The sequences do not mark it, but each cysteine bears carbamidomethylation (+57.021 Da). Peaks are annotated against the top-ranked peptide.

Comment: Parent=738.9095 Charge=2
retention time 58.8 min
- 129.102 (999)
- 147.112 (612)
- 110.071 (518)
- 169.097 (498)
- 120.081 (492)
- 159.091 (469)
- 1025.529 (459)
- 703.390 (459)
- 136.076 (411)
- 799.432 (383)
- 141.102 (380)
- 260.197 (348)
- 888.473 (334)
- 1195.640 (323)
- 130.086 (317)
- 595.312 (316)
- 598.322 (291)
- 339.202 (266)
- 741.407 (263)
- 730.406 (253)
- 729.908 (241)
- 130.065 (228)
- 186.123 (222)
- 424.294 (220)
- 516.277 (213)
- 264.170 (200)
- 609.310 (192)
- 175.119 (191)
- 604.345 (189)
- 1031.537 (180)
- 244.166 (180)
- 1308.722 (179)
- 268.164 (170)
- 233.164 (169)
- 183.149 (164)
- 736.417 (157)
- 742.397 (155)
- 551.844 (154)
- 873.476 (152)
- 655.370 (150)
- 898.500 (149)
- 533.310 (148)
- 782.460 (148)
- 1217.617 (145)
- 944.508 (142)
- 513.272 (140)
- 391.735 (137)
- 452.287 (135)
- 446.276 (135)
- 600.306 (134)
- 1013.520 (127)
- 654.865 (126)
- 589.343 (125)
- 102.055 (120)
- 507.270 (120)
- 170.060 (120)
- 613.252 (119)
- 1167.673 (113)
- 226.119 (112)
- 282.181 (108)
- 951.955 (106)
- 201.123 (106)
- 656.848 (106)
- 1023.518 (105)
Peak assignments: 129.102 = y1-H2O | 147.112 = y1 | 110.071 = immonium H | 169.097 = b2 | 120.081 = immonium F | 159.091 = immonium W | 1025.529 = y8 | 703.390 = y12²⁺ | 141.102 = a2 | 260.197 = y2 | 888.473 = y7 | 1195.640 = y10 | 130.086 = y1-NH3 | 598.322 = y10²⁺ | 339.202 = b4 | 741.407 = y6 | 730.406 = parent-NH3²⁺ | 729.908 = parent-H2O²⁺ | 424.294 = a5 | 516.277 = b10²⁺ | 264.170 = b3-H2O | 609.310 = b11²⁺ | 604.345 = y5 | 1031.537 = b10 | 1308.722 = y11 | 268.164 = PLG internal | 736.417 = b7 | 873.476 = b8 | 655.370 = y11²⁺ isotope | 533.310 = y4 | 1217.617 = b11 | 944.508 = b9 | 513.272 = y8²⁺ | 452.287 = b5 | 446.276 = y3 | 600.306 = b11-H2O²⁺ | 1013.520 = b10-H2O | 654.865 = y11²⁺ | 589.343 = b6 | 507.270 = b10-H2O²⁺ | 282.181 = b3 | 656.848 = b12-H2O²⁺
Candidate: APLGLHFHASWLK [near certain, 99%]
Mods: none
Calculated mass: 1475.8038 Da
Error: +0.5 ppm
Share of listed intensity explained: 74%
From protein: Chitin-binding type-2 domain-containing protein (100122740, A0A7M7HDI1)
Location: 421-433
Protein's organism: Nasonia vitripennis
Measured neutral mass: 1475.804 Da

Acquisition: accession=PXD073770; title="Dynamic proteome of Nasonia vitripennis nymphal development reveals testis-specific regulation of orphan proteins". Organism of origin: Nasonia vitripennis. Peptides were produced with trypsin as the protease. Spectra from Q Exactive HF.